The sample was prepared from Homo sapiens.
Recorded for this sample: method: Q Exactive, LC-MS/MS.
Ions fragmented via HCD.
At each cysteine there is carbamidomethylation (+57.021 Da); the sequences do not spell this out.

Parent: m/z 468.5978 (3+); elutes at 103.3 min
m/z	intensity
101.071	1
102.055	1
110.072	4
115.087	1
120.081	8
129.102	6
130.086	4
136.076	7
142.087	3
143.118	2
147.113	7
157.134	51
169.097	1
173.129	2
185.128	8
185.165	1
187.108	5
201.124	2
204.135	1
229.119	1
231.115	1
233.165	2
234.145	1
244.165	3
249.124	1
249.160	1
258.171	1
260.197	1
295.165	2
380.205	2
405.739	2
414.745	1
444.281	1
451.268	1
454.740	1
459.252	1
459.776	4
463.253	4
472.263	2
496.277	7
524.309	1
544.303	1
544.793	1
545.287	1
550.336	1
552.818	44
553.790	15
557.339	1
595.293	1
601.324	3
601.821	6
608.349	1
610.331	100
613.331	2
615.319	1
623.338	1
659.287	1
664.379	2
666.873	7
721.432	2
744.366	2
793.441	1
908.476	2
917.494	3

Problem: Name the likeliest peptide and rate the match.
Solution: AIDGLNRNVRYL
How sure: 0.99

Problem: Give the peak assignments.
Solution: 136.076 = imm(Y), 157.134 = a2+, 185.128 = b2+, 201.124 = int. ID-CO, 229.119 = int. ID, 295.165 = y2+, 451.268 = y3+, 459.252 = y7-NH3++, 524.309 = y8++, 544.303 = y9-NH3++, 550.336 = y4+, 552.818 = y9++, 601.324 = y10-H2O++, 601.821 = y10-NH3++, 610.331 = y10++, 664.379 = y5+, 666.873 = y11++, 917.494 = y7-NH3+

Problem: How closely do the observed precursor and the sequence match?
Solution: Taking 468.5966 as the calculated m/z, the error equals +2.5 ppm.